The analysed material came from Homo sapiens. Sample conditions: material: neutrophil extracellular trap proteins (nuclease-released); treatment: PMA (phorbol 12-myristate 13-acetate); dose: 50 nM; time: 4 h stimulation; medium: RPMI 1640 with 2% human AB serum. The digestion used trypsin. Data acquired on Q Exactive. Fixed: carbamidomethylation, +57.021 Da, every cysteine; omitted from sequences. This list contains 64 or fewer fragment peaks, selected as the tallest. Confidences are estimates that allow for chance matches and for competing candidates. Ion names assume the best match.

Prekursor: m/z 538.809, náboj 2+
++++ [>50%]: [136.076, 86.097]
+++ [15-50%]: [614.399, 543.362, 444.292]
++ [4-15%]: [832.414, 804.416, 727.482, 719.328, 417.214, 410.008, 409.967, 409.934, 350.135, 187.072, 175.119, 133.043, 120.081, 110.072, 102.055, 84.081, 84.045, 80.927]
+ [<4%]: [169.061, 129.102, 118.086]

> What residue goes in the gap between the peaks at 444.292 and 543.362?
Gap 99.070: valine (V), residue mass 99.068.

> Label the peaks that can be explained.
86.10: Imm-L/I | 136.08: Imm-Y | 614.40: y6 | 543.36: y5 | 444.29: y4 | 727.48: y7 | 175.12: y1 | 84.05: Imm-E-H2O | 102.06: a1 | 187.07: b2 | 350.14: b3 | 169.06: b2-H2O

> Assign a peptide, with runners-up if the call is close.
1. EGYLAVAVVR (confidence 0.99)

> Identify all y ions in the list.
y1, y4, y5, y6 and y7.